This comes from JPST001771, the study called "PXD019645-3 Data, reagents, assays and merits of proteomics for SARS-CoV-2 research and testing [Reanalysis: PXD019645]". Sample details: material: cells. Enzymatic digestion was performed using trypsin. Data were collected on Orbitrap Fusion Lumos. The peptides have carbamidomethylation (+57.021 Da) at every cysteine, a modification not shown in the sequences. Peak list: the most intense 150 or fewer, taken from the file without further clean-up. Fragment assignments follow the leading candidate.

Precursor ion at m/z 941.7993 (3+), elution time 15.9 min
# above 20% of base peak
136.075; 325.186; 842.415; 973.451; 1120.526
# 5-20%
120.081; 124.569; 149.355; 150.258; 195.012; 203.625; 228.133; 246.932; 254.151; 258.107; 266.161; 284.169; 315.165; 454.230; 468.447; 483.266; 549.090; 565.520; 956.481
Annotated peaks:
120.081 → imm. F
136.075 → imm. Y
228.133 → b2
258.107 → int. QE
266.161 → y2-H2O
284.169 → y2
315.165 → b3
325.186 → int. PVQ
454.230 → int. PVQE
483.266 → y4
842.415 → y7
956.481 → b9-H2O
973.451 → y8
1120.526 → y9
First choice: LNSIM(ox)QASLPVQEYLFMPFDQAHK - fairly high
Mods: oxidation on M5
Formula: C128H195N31O37S2
Theoretical neutral mass: 2822.3772 Da
Intensity explained: 79%
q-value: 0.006
Order taken from the database: L1-N2, I4-L15, P18-D20, Q21-A22, H23-K24